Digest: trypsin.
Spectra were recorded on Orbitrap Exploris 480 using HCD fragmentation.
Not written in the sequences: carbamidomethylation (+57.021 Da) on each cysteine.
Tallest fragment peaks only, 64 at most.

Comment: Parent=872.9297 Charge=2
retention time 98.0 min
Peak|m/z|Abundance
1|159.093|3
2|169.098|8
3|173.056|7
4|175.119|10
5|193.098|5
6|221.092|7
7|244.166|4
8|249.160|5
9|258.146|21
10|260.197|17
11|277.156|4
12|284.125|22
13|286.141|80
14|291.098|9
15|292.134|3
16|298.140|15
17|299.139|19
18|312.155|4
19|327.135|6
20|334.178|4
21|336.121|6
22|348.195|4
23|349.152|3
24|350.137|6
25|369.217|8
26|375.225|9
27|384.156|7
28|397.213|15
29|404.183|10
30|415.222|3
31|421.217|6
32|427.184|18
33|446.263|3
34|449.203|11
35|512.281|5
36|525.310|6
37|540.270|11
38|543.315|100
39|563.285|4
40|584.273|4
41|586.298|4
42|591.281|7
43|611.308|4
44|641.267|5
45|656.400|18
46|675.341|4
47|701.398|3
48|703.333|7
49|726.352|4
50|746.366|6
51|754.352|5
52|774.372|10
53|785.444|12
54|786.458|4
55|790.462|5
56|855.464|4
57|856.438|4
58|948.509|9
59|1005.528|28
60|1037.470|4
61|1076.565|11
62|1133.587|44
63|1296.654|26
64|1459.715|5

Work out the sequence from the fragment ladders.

Taking the precursor at m/z 872.9297 with its charge of 2+, we get a neutral mass of 1743.845 Da.

Series: y; read from: C-terminus; start: water plus a proton (19.018):
y2 260.197: +241.179 = perhaps K + L/I (order unknown)
y3 375.225: +115.028 = D
y4 446.263: +71.038 = A
y5 543.315: +97.052 = P
y6 656.400: +113.085 = L/I
y7 785.444: +129.044 = E
y8 948.509: +163.065 = Y
y9 1005.528: +57.019 = G
y10 1076.565: +71.037 = A
y11 1133.587: +57.022 = G
y12 1296.654: +163.067 = Y
y13 1459.715: +163.061 = Y
Delta (MH+ - last y): 285.14 = perhaps E + R, or V + W (order unknown)

b ions: N-terminus first, starting mass one proton (1.007):
b2 173.056: +172.049 = perhaps D + G (order unknown)
b3 286.141: +113.085 = L/I
b4 449.203: +163.062 = Y

Putting the steps together: <172.049>LYYGAGYELPAD<241.179>. This is not a full sequence. L stands for leucine or isoleucine, which have the same mass.

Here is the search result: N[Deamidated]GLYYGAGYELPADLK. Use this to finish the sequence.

- N[Deamidated]G: calculated 172.048, observed 172.049
- LK: calculated 241.179, observed 241.179
Calculated mass 1743.836 Da; observed 1743.845 Da.

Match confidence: very strong, 98%
Explained peaks:
169.098 → int PA
173.056 → b2
193.098 → int YG-CO
221.092 → int YG
249.160 → int LY-CO
258.146 → a3
260.197 → y2
277.156 → int LY
284.125 → int PAD
286.141 → b3
299.139 → int YY-CO
327.135 → int YY
334.178 → int GLY
349.152 → int YGAG
350.137 → int GYE
375.225 → y3
384.156 → int YYG
446.263 → y4
449.203 → b4
525.310 → y5-H2O
543.315 → y5
656.400 → y6
785.444 → y7
948.509 → y8
1005.528 → y9
1076.565 → y10
1133.587 → y11
1296.654 → y12
1459.715 → y13